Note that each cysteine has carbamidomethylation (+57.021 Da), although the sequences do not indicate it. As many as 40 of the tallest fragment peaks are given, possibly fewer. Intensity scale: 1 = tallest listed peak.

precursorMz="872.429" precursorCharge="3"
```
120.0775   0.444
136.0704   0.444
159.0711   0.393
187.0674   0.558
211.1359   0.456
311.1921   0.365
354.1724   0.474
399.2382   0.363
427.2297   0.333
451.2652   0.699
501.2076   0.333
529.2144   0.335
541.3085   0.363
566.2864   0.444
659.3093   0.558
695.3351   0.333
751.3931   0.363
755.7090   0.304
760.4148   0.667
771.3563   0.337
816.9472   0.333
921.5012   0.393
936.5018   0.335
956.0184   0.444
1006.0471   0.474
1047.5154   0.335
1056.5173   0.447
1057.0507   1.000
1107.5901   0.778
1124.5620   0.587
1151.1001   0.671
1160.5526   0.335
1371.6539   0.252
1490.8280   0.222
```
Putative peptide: GEESTTTNYLIELIDRVDDIYR - very likely, 90%
Matched intensity: 22% | Bonds covered: 6 of 21
Assignments: y(3) = 451.2652 | y(4) = 566.2864 | y(12)-H2O++ = 751.3931 | y(12)++ = 760.4148 | y(13)++ = 816.9472 | y(7) = 936.5018 | y(16)++ = 1006.0471

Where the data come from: Species sampled: Homo sapiens. Experimental condition: material: induced pluripotent stem cells; strain: 32R1-P32. The protein sample was treated with trypsin for digestion. The mass spectrometer used for acquisition was TripleTOF 5600.